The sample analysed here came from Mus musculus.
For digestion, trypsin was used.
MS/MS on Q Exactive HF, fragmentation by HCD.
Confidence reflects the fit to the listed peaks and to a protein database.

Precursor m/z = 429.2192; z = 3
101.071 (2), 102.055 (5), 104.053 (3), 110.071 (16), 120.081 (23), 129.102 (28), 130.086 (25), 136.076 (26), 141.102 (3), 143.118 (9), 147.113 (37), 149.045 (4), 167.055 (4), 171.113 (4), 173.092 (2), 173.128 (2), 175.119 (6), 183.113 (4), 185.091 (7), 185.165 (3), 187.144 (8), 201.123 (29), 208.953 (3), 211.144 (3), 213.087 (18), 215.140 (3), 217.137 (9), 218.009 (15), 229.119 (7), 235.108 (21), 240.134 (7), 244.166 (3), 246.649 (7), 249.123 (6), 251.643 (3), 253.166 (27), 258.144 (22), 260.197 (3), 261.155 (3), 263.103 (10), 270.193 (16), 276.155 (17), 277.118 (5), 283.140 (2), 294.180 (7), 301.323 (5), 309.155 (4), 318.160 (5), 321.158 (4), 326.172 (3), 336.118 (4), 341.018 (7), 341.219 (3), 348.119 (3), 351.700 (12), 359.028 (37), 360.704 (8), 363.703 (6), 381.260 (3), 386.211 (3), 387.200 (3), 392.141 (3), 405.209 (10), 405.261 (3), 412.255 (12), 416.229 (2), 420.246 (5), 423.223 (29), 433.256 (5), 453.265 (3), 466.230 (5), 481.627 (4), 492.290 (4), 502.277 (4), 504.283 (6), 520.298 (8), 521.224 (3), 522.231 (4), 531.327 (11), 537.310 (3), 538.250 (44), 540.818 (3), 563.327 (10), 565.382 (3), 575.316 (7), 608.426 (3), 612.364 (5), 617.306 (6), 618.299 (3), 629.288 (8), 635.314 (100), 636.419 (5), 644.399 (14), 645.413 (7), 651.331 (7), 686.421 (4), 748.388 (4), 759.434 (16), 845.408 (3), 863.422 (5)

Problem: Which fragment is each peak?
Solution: 147.113 -> y1; 276.155 -> y2; 423.223 -> y3; 538.250 -> y4; 651.331 -> y5; 326.172 -> y5^2; 270.193 -> b2; 433.256 -> b3; 635.314 -> b5; 318.160 -> b5^2; 863.422 -> b7; 129.102 -> y1-18; 130.086 -> y1-17; 258.144 -> y2-18; 405.209 -> y3-18; 521.224 -> y4-17; 253.166 -> b2-17; 416.229 -> b3-17; 502.277 -> b4-18; 251.643 -> b4-18^2; 617.306 -> b5-18; 309.155 -> b5-18^2; 845.408 -> b7-18; 405.261 -> a3; 201.123 -> int DL-28; 229.119 -> int DL; 235.108 -> int DF-28; 249.123 -> int FE-28; 263.103 -> int DF; 277.118 -> int FE; 522.231 -> int RYSD; 102.055 -> imm. E; 120.081 -> imm. F; 136.076 -> imm. Y

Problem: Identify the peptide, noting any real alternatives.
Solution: LRYSDLDFEK
Estimated probability: 99%
Lower-ranked matches: n/a

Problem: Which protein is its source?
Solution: Adhesion G protein-coupled receptor B2 (Adgrb2, Q8CGM1), residues 1458 to 1467.

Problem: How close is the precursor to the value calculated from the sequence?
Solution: Theoretical m/z = 429.2189, thus error = +0.6 ppm.

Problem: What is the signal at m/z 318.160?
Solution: Ion b5^2 is the peak at m/z 318.160: the first 5 residues (LRYSD), charge 2+.

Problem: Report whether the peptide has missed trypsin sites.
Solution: Missed cleavage count: 1; located after R2.